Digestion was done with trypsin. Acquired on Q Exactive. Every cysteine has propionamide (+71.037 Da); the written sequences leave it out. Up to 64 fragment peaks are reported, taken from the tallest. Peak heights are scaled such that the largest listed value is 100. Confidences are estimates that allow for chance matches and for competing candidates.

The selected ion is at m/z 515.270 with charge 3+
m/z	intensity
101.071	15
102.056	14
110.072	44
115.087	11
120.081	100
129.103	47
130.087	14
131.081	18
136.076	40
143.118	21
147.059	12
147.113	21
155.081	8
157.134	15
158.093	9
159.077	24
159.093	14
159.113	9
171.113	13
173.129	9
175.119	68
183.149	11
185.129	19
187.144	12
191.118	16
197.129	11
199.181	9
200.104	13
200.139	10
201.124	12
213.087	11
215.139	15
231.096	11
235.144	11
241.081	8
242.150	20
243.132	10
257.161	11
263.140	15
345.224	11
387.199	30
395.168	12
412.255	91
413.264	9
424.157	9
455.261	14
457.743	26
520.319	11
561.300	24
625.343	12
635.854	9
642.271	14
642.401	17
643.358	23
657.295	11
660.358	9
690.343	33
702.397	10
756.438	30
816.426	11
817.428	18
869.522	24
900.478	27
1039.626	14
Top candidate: TGDGCGLLLQKPDR (0.99)
Mods: only the fixed ones
Theoretical neutral mass: 1542.7824 Da
Intensity explained: 23%
Bonds covered: 8 of 13
Order taken from the database: T1-G2, G4-C5, G6-L7, Q10-K11, P12-D13
Ions assigned:
y(1): 175.119
y(6): 756.438
y(3): 387.199
y(7): 869.522
b(2): 159.077
y(5): 643.358
a(2): 131.081
immonium Q: 101.071
y(9): 1039.626
y(5)-18: 625.343
y(9)(2+): 520.319
y(1)-17: 158.093
y(11)(2+): 635.854
Probably co-isolated: FAGDHNPLESEAVR, 3+, precursor 514.58. Ions: y(3) 345.224, y(5) 561.300, y(6) 690.343, y(8) 900.478